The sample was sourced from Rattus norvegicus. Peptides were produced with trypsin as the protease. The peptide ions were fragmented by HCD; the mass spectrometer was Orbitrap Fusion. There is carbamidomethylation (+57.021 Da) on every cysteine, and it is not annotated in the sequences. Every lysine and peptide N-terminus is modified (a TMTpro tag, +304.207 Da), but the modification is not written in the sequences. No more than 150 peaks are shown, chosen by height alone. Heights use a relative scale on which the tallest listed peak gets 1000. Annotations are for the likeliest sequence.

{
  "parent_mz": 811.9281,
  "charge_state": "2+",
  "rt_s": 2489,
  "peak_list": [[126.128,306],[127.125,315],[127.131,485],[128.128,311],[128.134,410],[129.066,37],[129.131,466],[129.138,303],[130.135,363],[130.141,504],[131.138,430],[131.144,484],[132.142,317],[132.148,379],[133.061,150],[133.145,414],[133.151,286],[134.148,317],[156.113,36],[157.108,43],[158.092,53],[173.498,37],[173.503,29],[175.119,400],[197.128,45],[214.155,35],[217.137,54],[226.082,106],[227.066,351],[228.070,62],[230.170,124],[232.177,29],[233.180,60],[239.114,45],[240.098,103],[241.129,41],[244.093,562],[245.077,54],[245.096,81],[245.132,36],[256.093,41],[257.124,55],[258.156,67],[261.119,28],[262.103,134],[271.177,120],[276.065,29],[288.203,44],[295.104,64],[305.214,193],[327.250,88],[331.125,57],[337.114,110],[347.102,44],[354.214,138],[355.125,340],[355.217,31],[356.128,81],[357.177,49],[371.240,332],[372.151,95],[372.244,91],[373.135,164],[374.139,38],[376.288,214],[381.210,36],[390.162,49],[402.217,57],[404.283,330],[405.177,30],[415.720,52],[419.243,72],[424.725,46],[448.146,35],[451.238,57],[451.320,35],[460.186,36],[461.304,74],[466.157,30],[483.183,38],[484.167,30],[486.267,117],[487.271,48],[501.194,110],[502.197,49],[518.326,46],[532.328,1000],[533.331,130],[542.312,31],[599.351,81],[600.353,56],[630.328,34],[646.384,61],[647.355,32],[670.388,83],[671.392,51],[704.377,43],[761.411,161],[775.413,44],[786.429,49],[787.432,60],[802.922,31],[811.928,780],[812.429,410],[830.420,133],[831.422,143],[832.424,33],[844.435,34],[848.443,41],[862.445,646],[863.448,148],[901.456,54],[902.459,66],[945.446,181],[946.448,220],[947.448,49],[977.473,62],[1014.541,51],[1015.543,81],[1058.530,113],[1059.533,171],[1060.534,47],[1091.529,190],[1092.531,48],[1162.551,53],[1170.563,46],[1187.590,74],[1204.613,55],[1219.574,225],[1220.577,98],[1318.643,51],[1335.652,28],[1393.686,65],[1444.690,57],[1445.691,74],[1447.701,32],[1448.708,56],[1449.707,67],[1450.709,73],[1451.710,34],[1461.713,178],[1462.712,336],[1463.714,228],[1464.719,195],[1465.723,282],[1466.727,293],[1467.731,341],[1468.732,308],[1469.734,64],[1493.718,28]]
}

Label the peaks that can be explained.
175.119 y1, 288.203 y2, 419.243 y3, 532.328 y4, 647.355 y5, 704.377 y6, 775.413 y7, 862.445 y8, 977.473 y9, 1162.551 y11, 1219.574 y12, 404.283 b1, 461.304 b2, 518.326 b3, 646.384 b4, 761.411 b5, 848.443 b6, 1091.529 b9, 1204.613 b10, 1335.652 b11, 157.108 y1-H2O, 158.092 y1-NH3, 271.177 y2-NH3, 402.217 y3-NH3, 630.328 y5-NH3, 844.435 y8-H2O, 831.422 b6-NH3, 902.459 b7-NH3, 1187.590 b10-NH3, 376.288 a1, 802.922 precursor-H2O(2+), 811.928 precursor(2+), 244.093 int. AGD, 331.125 int. QDS, 357.177 int. AGDL, 305.214 cleaved tag, 126.128 tag reporter, 127.125 tag reporter, 127.131 tag reporter, 128.128 tag reporter, 128.134 tag reporter, 129.131 tag reporter, 129.138 tag reporter, 130.135 tag reporter, 130.141 tag reporter, 131.138 tag reporter, 131.144 tag reporter, 132.142 tag reporter, 132.148 tag reporter, 133.145 tag reporter, 133.151 tag reporter, 134.148 tag reporter, 245.096 int. AGD+i, 533.331 y4+i, 812.429 precursor(2+)+i, 832.424 b6-NH3+i, 863.448 y8+i, 1092.531 b9+i, 1220.577 y12+i

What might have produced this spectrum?
VGGQDSAGDLMIR [99%]

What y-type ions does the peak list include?
y1, y2, y3, y4, y5, y6, y7, y8, y9, y11 and y12.

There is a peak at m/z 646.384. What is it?
m/z 646.384: b4, the first 4 residues (VGGQ), charge 1+.

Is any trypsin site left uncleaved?
None present.